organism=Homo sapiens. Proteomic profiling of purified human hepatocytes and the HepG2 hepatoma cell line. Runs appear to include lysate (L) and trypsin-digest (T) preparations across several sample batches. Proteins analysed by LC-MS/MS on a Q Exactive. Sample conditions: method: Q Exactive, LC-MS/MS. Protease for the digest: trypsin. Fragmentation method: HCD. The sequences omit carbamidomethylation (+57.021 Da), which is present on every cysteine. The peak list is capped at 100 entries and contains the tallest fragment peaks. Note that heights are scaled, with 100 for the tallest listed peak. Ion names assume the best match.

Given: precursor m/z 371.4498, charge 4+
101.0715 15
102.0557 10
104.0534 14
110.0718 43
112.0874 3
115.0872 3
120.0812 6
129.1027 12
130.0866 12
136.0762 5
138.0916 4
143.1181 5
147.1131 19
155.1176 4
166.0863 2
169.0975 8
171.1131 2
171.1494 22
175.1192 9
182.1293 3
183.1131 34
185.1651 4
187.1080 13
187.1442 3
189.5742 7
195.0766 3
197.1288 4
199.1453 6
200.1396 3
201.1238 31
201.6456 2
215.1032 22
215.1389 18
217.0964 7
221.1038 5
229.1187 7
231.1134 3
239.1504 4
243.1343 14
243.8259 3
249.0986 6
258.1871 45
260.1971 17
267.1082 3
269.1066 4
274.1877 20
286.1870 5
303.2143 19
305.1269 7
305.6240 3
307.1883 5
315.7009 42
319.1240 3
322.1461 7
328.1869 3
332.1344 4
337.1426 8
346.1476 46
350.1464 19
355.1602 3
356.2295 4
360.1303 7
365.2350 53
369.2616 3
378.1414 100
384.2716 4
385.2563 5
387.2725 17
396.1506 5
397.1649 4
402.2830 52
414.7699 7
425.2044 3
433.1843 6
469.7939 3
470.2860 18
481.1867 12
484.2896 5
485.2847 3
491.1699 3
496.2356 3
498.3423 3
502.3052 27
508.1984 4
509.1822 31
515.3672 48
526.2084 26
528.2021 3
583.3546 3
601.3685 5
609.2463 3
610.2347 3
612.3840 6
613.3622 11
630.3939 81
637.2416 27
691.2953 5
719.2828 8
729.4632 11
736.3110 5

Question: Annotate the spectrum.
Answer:
y1 147.1131
y2 303.2143
y3 402.2830
y3^2 201.6456
y4 515.3672
y4^2 258.1871
y5 630.3939
y5^2 315.7009
y6 729.4632
y6^2 365.2350
y6^3 243.8259
y7^2 414.7699
b3 396.1506
y1-H2O 129.1027
y1-NH3 130.0866
y2-NH3 286.1870
y3-H2O 384.2716
y3-NH3 385.2563
y4-NH3 498.3423
y5-H2O 612.3840
y5-NH3 613.3622
y5-NH3^2 307.1883
y6-H2O^2 356.2295
y8-H2O^2 469.7939
y8-NH3^2 470.2860
b3-H2O 378.1414
b3-H2O^2 189.5742
b4-H2O 509.1822
b5-H2O 637.2416
b5-H2O^2 319.1240
b6-H2O 736.3110
a1 102.0557
int VV-CO 171.1494
int VD-CO 187.1080
int VV 199.1453
int DL-CO 201.1238
int VD 215.1032
int DL 229.1187
int EH-H2O 249.0986
int EH 267.1082
int HM 269.1066
int VDL 328.1869
int LVR 369.2616
int HMQ 397.1649
int DLVR 484.2896
int HMQV 496.2356
int EHMQ 526.2084
immonium Q 101.0715
immonium M 104.0534
immonium H 110.0718
immonium R-NH3 112.0874

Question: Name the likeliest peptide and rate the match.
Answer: EEHMQVVDLVRK
P(correct): 99%

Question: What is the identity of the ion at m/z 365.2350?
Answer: It is y6^2 at m/z 365.2350: the last 6 residues (VDLVRK), charge 2+.

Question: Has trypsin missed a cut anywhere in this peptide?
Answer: n = 1; after R11.

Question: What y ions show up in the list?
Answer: y1, y2, y3, y4, y5, y6 and y7.